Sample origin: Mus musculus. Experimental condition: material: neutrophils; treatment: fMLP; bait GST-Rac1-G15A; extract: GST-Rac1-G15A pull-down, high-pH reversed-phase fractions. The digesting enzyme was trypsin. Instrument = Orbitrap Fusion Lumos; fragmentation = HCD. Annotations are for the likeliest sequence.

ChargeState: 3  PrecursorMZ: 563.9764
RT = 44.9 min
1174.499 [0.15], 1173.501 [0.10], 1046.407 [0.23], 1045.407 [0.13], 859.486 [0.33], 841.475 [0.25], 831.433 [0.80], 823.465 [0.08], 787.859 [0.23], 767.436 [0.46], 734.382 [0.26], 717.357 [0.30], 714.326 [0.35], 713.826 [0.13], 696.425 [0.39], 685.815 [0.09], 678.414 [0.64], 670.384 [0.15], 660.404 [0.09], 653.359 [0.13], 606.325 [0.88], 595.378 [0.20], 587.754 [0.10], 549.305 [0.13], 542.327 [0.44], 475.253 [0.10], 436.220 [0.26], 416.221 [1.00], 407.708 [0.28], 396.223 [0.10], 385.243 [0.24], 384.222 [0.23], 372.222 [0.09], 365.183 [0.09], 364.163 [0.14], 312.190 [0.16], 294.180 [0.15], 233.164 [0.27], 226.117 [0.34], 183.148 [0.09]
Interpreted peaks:
m/z 226.117: int. PQ
m/z 294.180: int. LTP-H2O
m/z 312.190: int. LTP
m/z 365.183: y_3
m/z 372.222: y_4-CH4SO
m/z 384.222: y_8-CH4SO 2+
m/z 385.243: b_3
m/z 396.223: int. PQGL
m/z 407.708: y_8-NH3 2+
m/z 416.221: y_8 2+
m/z 436.220: y_4
m/z 475.253: int. PITY
m/z 542.327: y_6-CH4SO
m/z 549.305: y_5
m/z 595.378: b_5
m/z 606.325: y_6
m/z 670.384: y_7-CH4SO
m/z 678.414: b_6-H2O
m/z 696.425: b_6
m/z 717.357: y_7-NH3
m/z 734.382: y_7
m/z 767.436: y_8-CH4SO
m/z 831.433: y_8
m/z 841.475: b_7-H2O
m/z 859.486: b_7
Top hit: (ac)-KLTPITYPQGLAM(ox)AK
Confidence: fair
Also possible: K(ac)LTPITYPQGLAM(ox)AK (speculative)
Same sequence; the site is what is uncertain.
Species: Mus musculus
Neutral mass: 1688.907 Da